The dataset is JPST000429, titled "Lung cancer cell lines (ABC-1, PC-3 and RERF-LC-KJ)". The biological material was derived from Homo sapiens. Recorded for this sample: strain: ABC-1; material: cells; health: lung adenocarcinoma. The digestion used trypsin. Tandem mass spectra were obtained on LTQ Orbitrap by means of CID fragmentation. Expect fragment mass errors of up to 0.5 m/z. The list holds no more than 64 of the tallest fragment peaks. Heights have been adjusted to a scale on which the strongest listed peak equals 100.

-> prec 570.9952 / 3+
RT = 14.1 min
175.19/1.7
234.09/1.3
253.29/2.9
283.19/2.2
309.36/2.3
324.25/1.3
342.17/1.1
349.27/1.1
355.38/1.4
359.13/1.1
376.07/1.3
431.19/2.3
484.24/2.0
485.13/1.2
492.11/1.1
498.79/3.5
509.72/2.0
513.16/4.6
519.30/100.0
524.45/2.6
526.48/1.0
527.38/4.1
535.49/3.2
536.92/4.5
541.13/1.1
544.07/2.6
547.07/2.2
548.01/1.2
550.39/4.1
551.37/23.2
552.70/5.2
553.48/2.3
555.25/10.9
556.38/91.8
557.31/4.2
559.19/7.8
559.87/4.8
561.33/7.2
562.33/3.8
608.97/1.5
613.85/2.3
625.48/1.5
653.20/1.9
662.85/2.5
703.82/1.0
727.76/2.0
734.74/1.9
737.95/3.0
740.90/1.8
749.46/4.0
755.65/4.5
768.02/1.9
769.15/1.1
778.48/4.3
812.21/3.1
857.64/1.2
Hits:
1. EQAVQVPVKGRGLSSR, 55%
2. anything else, 45%
What each peak is:
519.30  y5+
556.38  b5+
557.31  b5+ isotope